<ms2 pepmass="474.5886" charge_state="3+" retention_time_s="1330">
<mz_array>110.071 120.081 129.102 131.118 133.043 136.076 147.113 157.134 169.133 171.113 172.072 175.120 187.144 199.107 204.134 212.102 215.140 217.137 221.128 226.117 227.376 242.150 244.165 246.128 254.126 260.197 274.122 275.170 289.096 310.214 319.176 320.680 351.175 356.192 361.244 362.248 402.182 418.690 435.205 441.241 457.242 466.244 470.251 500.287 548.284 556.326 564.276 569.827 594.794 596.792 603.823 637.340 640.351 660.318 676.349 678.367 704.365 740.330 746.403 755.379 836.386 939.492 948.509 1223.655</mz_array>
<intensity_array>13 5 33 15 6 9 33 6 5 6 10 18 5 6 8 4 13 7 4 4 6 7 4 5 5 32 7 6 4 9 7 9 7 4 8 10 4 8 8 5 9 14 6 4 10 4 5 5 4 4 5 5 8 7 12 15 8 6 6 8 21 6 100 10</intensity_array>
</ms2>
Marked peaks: 147.113 y1, 640.351 y5, 320.680 y5(2+), 755.379 y6, 939.492 y8, 470.251 y8(2+), 1223.655 y11, 199.107 b2, 129.102 y1-H2O, 171.113 a2, 110.071 imm. H
Possible identities:
#1 TPNGLAIDHRAEK, strong, 90%
Modified residues: none | Elemental formula: C60H100N20O20 | Precursor mass error: +1.2 ppm | Matched intensity: 21% | Bonds covered: 5 of 12 | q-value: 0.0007 | From protein: Prolow-density lipoprotein receptor-related protein 1 (LRP1, Q07954) | Residues: 2378-2390 | Observed mass: 1420.744 Da

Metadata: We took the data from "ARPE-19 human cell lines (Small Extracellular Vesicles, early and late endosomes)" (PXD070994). Organism: Homo sapiens. Fractions in SDS/DTT were cleaned with 8 M urea on filter columns, reduced and alkylated, then trypsin-digested overnight. Nano-LC on in-house C18 columns with a 113 min gradient, positive-mode top-15 DDA HCD on an Orbitrap; label-free. Sample details: strain: ARPE-19; material: late endosomes; genotype: wild type. Proteolysis was carried out with trypsin. MS instrument: Q Exactive HF.